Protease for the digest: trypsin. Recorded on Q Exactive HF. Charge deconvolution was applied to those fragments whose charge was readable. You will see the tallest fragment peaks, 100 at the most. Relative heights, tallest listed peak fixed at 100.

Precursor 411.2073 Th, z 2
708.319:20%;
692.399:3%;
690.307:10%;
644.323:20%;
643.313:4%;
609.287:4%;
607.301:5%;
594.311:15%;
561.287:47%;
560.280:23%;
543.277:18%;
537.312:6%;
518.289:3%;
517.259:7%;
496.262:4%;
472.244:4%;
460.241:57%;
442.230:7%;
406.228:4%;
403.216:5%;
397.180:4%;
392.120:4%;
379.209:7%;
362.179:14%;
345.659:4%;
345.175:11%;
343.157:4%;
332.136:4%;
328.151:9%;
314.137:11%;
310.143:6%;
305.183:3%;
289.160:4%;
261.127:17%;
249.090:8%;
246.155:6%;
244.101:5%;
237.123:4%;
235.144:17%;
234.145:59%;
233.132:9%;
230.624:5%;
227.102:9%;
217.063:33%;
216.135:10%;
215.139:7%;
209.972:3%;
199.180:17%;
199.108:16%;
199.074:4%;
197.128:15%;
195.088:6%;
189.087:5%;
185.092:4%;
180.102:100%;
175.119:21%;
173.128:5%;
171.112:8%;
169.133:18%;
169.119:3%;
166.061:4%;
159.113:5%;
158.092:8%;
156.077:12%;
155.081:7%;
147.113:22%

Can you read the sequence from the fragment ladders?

The precursor ion at m/z 411.2073 carries charge 2+, so its neutral mass is 820.400 Da.

y ladder as read from the C-terminus, with water plus a proton (19.018) as the base:
y1 147.113: +128.095 = K
y2 234.145: +87.032 = S
y4 460.241: +226.096 = a gap that fits E + P (order open)
y5 561.287: +101.046 = T
y6 708.319: +147.032 = M(+15.99)
The whole peptide (MH+) lies 113.09 above the last y ion, matching L/I

Result: LM[Oxidation]T(226.096 Da)SK, incomplete where a mass is shown. Any L could be I.

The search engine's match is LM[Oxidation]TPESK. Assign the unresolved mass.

226.096 = PE (calculated 226.095)
Calculated mass 820.400 Da; observed 820.400 Da.

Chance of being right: 0.99
Peak assignments:
y(2)+: 234.145
y(4)+: 460.241
y(5)+: 561.287
y(1)+: 147.113
y(6)+: 708.319
y(6)-CH4SO+: 644.323
y(5)-H2O+: 543.277
b(2)+: 261.127
b(2)-CH4SO+: 197.128
y(3)-H2O+: 345.175
PES internal: 314.137
y(2)-H2O+: 216.135
y(6)-H2O+: 690.307
TPE internal: 328.151
a(2)+: 233.132
y(4)-H2O+: 442.230
p-CH4SO++: 379.209
y(4)++: 230.624
y(6)-H2O++: 345.659